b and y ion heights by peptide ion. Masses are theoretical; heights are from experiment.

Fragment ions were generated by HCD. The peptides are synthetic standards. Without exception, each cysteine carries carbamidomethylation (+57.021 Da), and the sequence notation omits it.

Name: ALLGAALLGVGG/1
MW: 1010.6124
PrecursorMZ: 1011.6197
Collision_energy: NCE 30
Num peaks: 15
185.128 40 b_2
232.129 20 y_3
289.151 20 y_4
298.213 80 b_3
355.234 110 b_4
402.235 40 y_5
426.271 400 b_5
497.308 999 b_6
515.319 40 y_6
586.356 10 y_7
610.392 669 b_7
723.476 130 b_8
780.498 180 b_9
879.566 40 b_10
936.588 10 b_11

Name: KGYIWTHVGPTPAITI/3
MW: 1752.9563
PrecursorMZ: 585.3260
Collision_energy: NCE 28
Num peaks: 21
132.102 220 y_1
186.124 10 b_2
233.150 480 y_2
349.187 10 b_3
443.732 30 b_7^2
462.271 30 b_4
493.266 20 b_8^2
514.324 10 y_5
521.777 20 b_9^2
570.303 20 b_10^2
620.827 200 b_11^2
648.350 30 b_5
669.354 40 b_12^2
704.872 999 b_13^2
749.398 20 b_6
761.414 420 b_14^2
811.938 90 b_15^2
886.457 40 b_7
985.525 50 b_8
1042.547 20 b_9
1240.647 20 b_11

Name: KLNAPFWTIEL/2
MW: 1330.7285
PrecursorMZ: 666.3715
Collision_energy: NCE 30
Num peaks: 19
132.102 361 y_1
242.186 28 b_2
261.145 500 y_2
356.229 83 b_3
374.229 139 y_3
427.266 416 b_4
429.237 83 b_7^2
475.276 28 y_4
479.761 278 b_8^2
524.319 28 b_5
536.303 28 b_9^2
600.824 55 b_10^2
661.356 28 y_5
671.388 305 b_6
857.467 472 b_7
905.477 55 y_7
958.515 999 b_8
1071.599 721 b_9
1200.641 222 b_10

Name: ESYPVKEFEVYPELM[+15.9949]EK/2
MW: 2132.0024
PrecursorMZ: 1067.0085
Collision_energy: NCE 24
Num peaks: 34
147.113 50 y_1
217.082 20 b_2
276.155 90 y_2
380.145 50 b_3
423.191 190 y_3
477.198 50 b_4
536.275 230 y_4
576.266 90 b_5
665.317 30 y_5
704.361 50 b_6
762.370 959 y_6
779.379 150 y_12^2
799.375 20 b_13^2
833.404 180 b_7
855.917 20 b_14^2
877.440 999 y_14^2
925.434 639 y_7
929.434 20 b_15^2
958.971 270 y_15^2
980.472 120 b_8
993.956 50 b_16^2
1002.487 210 y_16^2
1024.502 220 y_8
1109.515 150 b_9
1153.545 160 y_9
1208.583 290 b_10
1300.613 210 y_10
1371.647 410 b_11
1429.656 260 y_11
1557.750 130 y_12
1597.742 90 b_13
1656.819 20 y_13
1710.826 70 b_14
1753.872 80 y_14

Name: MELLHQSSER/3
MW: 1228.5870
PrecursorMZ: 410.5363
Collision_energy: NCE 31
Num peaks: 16
175.119 460 y_1
261.090 130 b_2
304.162 50 y_2
372.175 999 y_6^2
374.174 60 b_3
391.194 130 y_3
420.208 40 b_7^2
428.717 220 y_7^2
478.226 519 y_4
485.259 140 y_8^2
487.258 260 b_4
549.781 160 y_9^2
606.284 809 y_5
743.343 529 y_6
839.408 20 b_7
856.427 150 y_7

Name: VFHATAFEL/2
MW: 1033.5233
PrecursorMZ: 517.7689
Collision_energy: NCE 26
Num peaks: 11
132.102 789 y_1
261.145 120 y_2
384.203 90 b_3
387.700 60 b_7^2
408.213 30 y_3
452.222 100 b_8^2
455.240 120 b_4
556.288 120 b_5
627.325 539 b_6
774.393 889 b_7
903.436 999 b_8

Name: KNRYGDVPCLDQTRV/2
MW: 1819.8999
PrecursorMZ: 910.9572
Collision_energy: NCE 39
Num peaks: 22
243.145 30 b_2
274.187 60 y_2
375.235 40 y_3
399.246 140 b_3
465.743 30 b_8^2
503.294 539 y_4
545.759 40 b_9^2
562.310 30 b_4
602.301 30 b_10^2
618.321 40 y_5
619.331 40 b_5
659.814 40 b_11^2
731.405 40 y_6
734.358 999 b_6
833.426 140 b_7
846.910 30 y_14^2
988.488 490 y_8
1087.556 350 y_9
1202.583 30 y_10
1259.605 50 y_11
1318.621 110 b_11
1422.668 50 y_12

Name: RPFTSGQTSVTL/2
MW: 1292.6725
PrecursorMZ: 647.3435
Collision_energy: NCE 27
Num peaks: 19
132.102 70 y_1
233.150 879 y_2
254.161 30 b_2
332.218 30 y_3
387.698 60 b_7^2
401.230 50 b_3
438.222 70 b_8^2
481.738 150 b_9^2
502.277 30 b_4
531.272 110 b_10^2
581.796 609 b_11^2
589.309 20 b_5
646.331 30 b_6
774.389 140 b_7
792.410 10 y_8
875.437 160 b_8
962.469 330 b_9
1061.537 999 b_10
1162.585 70 b_11

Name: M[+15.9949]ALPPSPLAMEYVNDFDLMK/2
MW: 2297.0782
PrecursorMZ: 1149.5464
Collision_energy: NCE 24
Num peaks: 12
219.080 90 b_2
332.164 190 b_3
613.301 20 b_6
882.403 10 y_7
983.968 999 y_17^2
1040.510 50 y_18^2
1144.534 10 y_9
1404.617 20 y_11
1475.655 10 y_12
1685.791 40 y_14
1869.876 30 y_16
1966.929 120 y_17